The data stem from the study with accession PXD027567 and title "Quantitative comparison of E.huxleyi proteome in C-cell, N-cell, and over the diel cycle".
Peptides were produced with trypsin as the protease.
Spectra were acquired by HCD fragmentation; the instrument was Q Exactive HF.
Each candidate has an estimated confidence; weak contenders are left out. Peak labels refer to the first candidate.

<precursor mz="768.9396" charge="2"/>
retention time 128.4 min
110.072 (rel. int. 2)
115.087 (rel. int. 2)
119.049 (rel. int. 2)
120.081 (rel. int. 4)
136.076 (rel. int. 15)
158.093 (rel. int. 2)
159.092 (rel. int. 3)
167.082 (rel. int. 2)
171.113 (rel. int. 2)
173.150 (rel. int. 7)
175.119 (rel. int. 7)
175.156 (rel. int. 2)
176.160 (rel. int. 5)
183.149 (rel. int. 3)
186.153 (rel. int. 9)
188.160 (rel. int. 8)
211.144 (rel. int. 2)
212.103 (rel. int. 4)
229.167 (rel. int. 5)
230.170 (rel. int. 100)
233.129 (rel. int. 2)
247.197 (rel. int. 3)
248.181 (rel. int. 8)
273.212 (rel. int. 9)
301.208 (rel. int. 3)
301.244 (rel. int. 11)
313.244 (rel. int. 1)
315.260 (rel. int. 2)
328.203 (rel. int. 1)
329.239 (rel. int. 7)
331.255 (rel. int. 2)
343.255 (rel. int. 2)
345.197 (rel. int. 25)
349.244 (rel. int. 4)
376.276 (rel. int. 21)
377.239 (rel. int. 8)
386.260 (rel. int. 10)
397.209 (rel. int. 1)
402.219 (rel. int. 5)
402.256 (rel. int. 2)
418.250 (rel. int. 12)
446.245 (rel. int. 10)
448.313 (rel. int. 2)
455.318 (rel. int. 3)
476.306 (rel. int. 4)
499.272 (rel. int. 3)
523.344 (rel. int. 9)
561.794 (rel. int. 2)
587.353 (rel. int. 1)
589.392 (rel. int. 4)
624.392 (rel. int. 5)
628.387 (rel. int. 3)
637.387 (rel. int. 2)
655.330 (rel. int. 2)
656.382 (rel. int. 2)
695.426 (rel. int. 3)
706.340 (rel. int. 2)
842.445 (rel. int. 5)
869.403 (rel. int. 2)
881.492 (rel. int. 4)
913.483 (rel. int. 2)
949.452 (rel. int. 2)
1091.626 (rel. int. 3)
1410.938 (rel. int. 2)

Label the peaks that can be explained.
376.276: y(1) +K[TMT6plex], 523.344: y(2) +F, 624.392: y(3) +T, 695.426: y(4) +A, 881.492: y(6) +GE, 1091.626: y(8) +PL, 345.197: b(1) +[TMT6plex]-D, 446.245: b(2) +T, 656.382: b(4) +PL, 842.445: b(6) +GE, 913.483: b(7) +A, 418.250: a(2), 628.387: a(4), 397.209: int(PLGE), 120.081: imm(F), 230.170: whole tag

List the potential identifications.
[TMT6plex]-DTPLGEATFK[TMT6plex], 99%

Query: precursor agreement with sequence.
The calculated value is m/z 768.9373, and the resulting error is +3.0 ppm.

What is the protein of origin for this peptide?
Uncharacterized protein (EHUX00137_LOCUS45233, A0A6T0GN10), residues 574 to 583 (other genes whose proteins hold it: 1).

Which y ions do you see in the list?
y1, y2, y3, y4, y6 and y8.